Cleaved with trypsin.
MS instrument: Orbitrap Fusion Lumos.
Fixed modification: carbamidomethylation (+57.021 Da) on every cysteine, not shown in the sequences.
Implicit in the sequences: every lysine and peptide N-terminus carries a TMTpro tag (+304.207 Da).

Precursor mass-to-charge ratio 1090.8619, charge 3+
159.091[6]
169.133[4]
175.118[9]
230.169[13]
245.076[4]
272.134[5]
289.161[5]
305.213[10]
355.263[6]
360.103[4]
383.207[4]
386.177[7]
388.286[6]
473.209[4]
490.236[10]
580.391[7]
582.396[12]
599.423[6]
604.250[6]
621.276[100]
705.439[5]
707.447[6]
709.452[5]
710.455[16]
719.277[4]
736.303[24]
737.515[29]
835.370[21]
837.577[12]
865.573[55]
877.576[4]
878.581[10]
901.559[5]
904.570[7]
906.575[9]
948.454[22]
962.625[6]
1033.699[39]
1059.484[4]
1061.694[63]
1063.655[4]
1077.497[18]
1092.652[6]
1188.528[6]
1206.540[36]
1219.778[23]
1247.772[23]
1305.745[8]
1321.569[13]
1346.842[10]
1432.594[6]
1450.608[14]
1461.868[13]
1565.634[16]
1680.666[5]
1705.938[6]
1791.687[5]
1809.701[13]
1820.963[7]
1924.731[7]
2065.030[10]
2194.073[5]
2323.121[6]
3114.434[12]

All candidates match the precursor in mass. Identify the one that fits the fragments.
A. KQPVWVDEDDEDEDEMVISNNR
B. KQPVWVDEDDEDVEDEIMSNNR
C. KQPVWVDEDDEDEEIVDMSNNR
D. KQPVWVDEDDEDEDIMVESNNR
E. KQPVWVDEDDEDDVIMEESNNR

Selected: C, KQPVWVDEDDEDEEIVDMSNNR. Series b and y, matched ions: 22 for A, 21 for B, 27 for C, 22 for D and 20 for E.

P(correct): 0.99
Fragment assignments: Imm-W (159.091); y1 (175.118); internal-DE (245.076); y2-NH3 (272.134); y2 (289.161); cleaved tag (305.213); internal-DED (360.103); internal-PVW (383.207); y3-NH3 (386.177); y4-NH3 (473.209); y4 (490.236); y5-NH3 (604.250); y5 (621.276); y6-NH3 (719.277); y6 (736.303); b1 (737.515); y7 (835.370); a2 (837.577); b2 (865.573); y8 (948.454); b3 (962.625); a4 (1033.699); y9-H2O (1059.484); b4 (1061.694); y9 (1077.497); y10-H2O (1188.528); y10 (1206.540); a5 (1219.778); b5 (1247.772); y11 (1321.569); b6 (1346.842); y12-H2O (1432.594); y12 (1450.608); b7 (1461.868); y13 (1565.634); y14 (1680.666); b9 (1705.938); y15-H2O (1791.687); y15 (1809.701); b10 (1820.963); y16 (1924.731); b12 (2065.030); b13 (2194.073); b14 (2323.121)